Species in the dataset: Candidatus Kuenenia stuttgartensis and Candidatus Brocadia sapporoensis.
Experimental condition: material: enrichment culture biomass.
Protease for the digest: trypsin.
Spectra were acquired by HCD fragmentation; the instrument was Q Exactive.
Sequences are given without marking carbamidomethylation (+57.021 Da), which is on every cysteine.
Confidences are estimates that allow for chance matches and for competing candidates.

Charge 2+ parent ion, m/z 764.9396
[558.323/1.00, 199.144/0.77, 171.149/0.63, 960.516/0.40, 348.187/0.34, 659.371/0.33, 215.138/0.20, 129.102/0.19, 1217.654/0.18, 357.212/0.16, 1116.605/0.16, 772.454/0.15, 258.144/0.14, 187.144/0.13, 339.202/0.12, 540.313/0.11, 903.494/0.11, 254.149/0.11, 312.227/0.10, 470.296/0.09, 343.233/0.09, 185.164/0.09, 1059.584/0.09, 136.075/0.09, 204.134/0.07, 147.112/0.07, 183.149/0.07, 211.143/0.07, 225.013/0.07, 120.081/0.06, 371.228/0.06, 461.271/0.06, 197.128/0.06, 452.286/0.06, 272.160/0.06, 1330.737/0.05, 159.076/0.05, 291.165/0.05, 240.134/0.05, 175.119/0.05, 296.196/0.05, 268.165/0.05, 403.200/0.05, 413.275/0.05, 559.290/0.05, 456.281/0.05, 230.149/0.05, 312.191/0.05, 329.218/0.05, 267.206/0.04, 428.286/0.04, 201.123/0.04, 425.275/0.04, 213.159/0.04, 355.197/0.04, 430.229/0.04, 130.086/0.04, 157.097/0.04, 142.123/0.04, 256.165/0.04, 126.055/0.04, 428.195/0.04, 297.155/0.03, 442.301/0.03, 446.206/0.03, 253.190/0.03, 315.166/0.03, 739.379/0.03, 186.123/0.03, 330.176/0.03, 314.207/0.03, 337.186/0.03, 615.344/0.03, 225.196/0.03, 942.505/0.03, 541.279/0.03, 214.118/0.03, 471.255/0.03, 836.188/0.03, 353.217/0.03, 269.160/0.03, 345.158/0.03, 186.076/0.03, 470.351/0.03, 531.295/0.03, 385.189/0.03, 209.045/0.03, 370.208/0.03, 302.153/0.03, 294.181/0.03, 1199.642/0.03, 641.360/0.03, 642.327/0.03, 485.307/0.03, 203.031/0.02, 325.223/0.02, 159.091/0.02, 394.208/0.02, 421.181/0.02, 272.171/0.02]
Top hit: VVITGVGMITPIGSGK, very strong
Modified residues: none; Molecular formula: C68H121N17O20S; Calculated mass: 1527.8695 Da; Error: -3.1 ppm; Bond coverage: 14 of 15; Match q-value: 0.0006; Measured neutral mass: 1527.865 Da; Order not shown by the fragments: none
Peak annotations:
558.323 → y6
199.144 → b2
171.149 → a2
960.516 → y10
348.187 → y4
659.371 → y7
215.138 → internal IT
129.102 → y1-H2O
1217.654 → y13
1116.605 → y12
772.454 → y8
258.144 → internal TGV
187.144 → internal IT-CO
540.313 → y6-H2O
903.494 → y9
254.149 → internal ITG-H2O
312.227 → b3
470.296 → b5
185.164 → internal VI-CO
1059.584 → y11
204.134 → y2
147.112 → y1
183.149 → internal PI-CO
211.143 → internal PI
371.228 → internal VITG
461.271 → y5
197.128 → internal IT-H2O
452.286 → b5-H2O
272.160 → internal ITG
1330.737 → y14
159.076 → internal TG
291.165 → y3
240.134 → internal TGV-H2O
296.196 → internal VIT-H2O
268.165 → internal PIG
403.200 → internal GMIT
413.275 → b4
312.191 → internal ITP
425.275 → internal ITPI
213.159 → internal VI
355.197 → internal PIGS
130.086 → y1-NH3
157.097 → internal GV
442.301 → a5
315.166 → internal TGVG
186.123 → y2-H2O
330.176 → y4-H2O
314.207 → internal VIT
942.505 → y10-H2O
214.118 → internal GVG
345.158 → internal GVGM
302.153 → internal GMI
294.181 → internal ITP-H2O
1199.642 → y13-H2O
641.360 → y7-H2O